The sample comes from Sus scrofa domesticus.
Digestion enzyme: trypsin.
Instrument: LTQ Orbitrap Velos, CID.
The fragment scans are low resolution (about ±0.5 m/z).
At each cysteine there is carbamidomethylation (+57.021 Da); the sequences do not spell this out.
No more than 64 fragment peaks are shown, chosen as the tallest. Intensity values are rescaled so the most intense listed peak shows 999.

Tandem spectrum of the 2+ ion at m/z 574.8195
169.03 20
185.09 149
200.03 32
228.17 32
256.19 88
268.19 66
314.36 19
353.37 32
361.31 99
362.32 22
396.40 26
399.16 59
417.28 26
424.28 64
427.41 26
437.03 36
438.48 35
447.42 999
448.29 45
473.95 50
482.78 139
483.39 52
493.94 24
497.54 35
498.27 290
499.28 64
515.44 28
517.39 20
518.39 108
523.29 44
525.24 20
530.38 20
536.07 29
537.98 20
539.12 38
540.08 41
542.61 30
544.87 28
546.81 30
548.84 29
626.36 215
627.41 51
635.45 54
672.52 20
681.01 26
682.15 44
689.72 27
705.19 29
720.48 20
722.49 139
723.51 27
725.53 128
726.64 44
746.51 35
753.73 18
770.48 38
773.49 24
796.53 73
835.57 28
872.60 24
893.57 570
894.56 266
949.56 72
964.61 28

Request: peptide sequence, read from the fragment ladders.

For precursor m/z 574.8195 and charge 2+: neutral mass 1147.624 Da.

y series, read from the C-terminus, beginning at water plus a proton (19.018):
y2 361.31: +342.29 = a gap that fits R + W (order open)
y3 498.27: +136.96 = H
y4 626.36: +128.09 = K/Q
y5 725.53: +99.17 = V
y6 796.53: +71.00 = A
y7 893.57: +97.04 = P
y8 964.61: +71.04 = A
MH+ exceeds the last y ion by 184.02, corresponding to a gap that fits A + L/I, or P + S (order open)

The b series is read from the N-terminus and starts from a proton (1.007):
b2 185.09: +184.08 = a gap that fits A + L/I, or P + S (order open)
b3 256.19: +71.10 = A
b4 353.37: +97.18 = P
b5 424.28: +70.91 = A
b6 523.29: +99.01 = V

From these steps alone: <184.08>APAV(K/Q)H<342.29>.

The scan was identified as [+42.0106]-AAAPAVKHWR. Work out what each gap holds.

184.08: [+42.0106]-AA, 184.085 by calculation
342.29: WR, 342.180 by calculation
Whole peptide: calculated 1147.625 Da, measured 1147.624.

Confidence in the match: 0.99
Ions assigned: 185.09 (b2); 228.17 (a3); 256.19 (b3); 353.37 (b4); 361.31 (y2); 362.32 (y2 isotope); 424.28 (b5); 447.42 (y7^2); 482.78 (y8^2); 498.27 (y3); 499.28 (y3 isotope); 518.39 (y9^2); 523.29 (b6); 626.36 (y4); 627.41 (y4 isotope); 725.53 (y5); 726.64 (y5 isotope); 770.48 (b8-H2O); 796.53 (y6); 893.57 (y7); 894.56 (y7 isotope); 964.61 (y8)